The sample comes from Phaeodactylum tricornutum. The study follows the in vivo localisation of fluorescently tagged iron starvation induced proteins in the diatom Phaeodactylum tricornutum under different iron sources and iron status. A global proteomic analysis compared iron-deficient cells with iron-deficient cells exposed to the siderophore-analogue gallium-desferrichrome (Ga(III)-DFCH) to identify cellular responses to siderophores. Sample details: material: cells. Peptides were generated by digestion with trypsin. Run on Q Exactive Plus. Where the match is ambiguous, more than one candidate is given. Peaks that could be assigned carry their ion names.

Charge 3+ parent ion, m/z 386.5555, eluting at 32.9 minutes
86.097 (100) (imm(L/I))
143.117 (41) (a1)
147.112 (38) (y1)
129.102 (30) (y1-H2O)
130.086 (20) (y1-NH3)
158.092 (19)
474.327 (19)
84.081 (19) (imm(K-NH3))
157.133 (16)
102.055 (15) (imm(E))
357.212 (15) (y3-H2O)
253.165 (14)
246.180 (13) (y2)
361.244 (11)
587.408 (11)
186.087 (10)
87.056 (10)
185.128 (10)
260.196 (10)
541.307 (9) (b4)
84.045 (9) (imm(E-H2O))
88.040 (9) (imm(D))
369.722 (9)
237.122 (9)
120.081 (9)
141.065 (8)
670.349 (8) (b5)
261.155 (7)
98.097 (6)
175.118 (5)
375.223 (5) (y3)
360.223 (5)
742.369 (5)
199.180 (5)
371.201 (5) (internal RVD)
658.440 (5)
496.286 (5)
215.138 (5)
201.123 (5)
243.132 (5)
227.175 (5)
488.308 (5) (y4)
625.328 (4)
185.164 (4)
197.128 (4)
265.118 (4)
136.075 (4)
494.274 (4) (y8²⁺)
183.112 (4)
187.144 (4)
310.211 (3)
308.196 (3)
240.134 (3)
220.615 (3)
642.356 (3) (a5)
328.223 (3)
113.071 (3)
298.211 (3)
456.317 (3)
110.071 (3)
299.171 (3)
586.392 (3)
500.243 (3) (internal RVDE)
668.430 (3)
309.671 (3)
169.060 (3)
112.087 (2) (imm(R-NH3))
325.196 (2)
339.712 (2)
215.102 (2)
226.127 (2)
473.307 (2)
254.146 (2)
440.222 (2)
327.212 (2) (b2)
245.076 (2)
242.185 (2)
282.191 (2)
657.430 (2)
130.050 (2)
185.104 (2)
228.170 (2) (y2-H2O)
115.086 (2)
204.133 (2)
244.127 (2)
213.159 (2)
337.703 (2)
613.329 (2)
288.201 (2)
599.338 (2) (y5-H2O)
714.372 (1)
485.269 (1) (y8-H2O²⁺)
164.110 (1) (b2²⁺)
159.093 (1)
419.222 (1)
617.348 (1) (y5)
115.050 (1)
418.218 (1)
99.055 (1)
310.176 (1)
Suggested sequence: [Carbamidomethyl]-LRVDEIEVK (prob. 80%)
Neutral mass: 1156.645 Da